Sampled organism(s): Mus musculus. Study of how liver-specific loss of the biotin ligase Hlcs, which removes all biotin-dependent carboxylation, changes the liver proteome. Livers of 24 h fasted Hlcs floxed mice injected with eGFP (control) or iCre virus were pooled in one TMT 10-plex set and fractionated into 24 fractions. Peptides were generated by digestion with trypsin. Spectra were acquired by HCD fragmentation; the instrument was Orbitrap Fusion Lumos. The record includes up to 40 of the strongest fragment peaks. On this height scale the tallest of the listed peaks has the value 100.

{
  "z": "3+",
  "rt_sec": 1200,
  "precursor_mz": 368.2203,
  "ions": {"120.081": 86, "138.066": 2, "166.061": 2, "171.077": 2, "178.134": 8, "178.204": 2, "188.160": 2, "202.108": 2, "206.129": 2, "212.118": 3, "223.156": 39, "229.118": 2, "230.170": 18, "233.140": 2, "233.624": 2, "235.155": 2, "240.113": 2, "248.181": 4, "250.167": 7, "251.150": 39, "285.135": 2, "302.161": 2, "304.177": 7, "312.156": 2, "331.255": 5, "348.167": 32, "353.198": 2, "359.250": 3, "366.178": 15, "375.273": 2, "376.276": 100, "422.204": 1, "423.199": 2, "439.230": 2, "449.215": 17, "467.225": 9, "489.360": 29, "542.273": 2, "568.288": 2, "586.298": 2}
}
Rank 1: HLDTFLK[+229.1629], very strong
PTMs: a TMT 6/10/11-plex tag on K7
Formula: C49[13C]4H84N11[15N]O13
Error: +0.5 ppm
Share of listed intensity explained: 84%
Bonds covered: 5 of 6
Organism: Mus musculus
Residues whose order the peaks leave open: H1-L2
Annotated peaks: y1 = 376.276, Imm-F = 120.081, b2 = 251.150, a2 = 223.156, b3-H2O = 348.167, y2 = 489.360, tag ion = 230.170, b4-H2O = 449.215, b3 = 366.178, b4 = 467.225, y1-NH3 = 359.250, a4 = 439.230, int(LD) = 229.118, b2-H2O = 233.140